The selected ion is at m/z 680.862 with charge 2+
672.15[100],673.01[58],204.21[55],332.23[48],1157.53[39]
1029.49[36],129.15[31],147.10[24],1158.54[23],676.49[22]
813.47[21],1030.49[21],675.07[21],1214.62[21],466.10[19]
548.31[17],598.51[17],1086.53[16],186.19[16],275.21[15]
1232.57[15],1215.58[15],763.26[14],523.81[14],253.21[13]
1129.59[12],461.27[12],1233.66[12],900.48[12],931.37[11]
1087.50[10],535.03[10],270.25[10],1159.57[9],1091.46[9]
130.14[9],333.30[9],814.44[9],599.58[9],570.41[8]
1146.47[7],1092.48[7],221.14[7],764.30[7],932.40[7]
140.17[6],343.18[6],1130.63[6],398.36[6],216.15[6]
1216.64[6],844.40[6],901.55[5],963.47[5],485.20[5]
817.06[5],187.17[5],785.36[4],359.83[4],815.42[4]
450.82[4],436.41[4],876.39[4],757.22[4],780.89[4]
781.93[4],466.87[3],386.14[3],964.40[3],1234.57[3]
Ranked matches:
  LRQSLSQSEGAGK (confidence 0.99)
PTMs: none
Calculated monoisotopic mass: 1359.7106 Da
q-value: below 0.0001
Protein: Oxysterol-binding protein (Osbpl6, Q5DTM2)
Protein positions: 483-495
Observed mass: 1359.709 Da
Stretches of unproven order: L1-R2
Ions assigned:
| m/z | ion |
|---|---|
| 672.15 | prec-18(2+) |
| 204.21 | y2 |
| 332.23 | y4 |
| 1157.53 | b11 |
| 1029.49 | b9 |
| 129.15 | y1-18 |
| 147.10 | y1 |
| 1158.54 | b11 isotope |
| 813.47 | b7 |
| 1030.49 | b9 isotope |
| 1214.62 | b12 |
| 548.31 | y6 |
| 598.51 | b5 |
| 1086.53 | b10 |
| 186.19 | y2-18 |
| 275.21 | y3 |
| 1215.58 | b12 isotope |
| 763.26 | y8 |
| 253.21 | b2-17 |
| 1129.59 | a11 |
| 461.27 | y5 |
| 900.48 | b8 |
| 1087.50 | b10 isotope |
| 270.25 | b2 |
| 1091.46 | y11 |
| 814.44 | b7 isotope |
| 599.58 | b5 isotope |
| 570.41 | a5 |
| 1092.48 | y11 isotope |
| 764.30 | y8 isotope |
| 343.18 | b6(2+) |
| 398.36 | b3 |
| 901.55 | b8 isotope |
| 963.47 | y10 |
| 485.20 | b4 |
| 876.39 | y9 |
| 964.40 | y10 isotope |

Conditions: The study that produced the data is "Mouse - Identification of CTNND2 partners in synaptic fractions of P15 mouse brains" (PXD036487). Source organism: Mus musculus. Conditions of this sample: strain: Swiss; material: brain synaptic membrane fraction; time: postnatal day 15. Enzyme used for proteolysis: trypsin. Instrument: Orbitrap Fusion; fragmentation: HCD. Expect fragment mass errors of up to 0.5 m/z.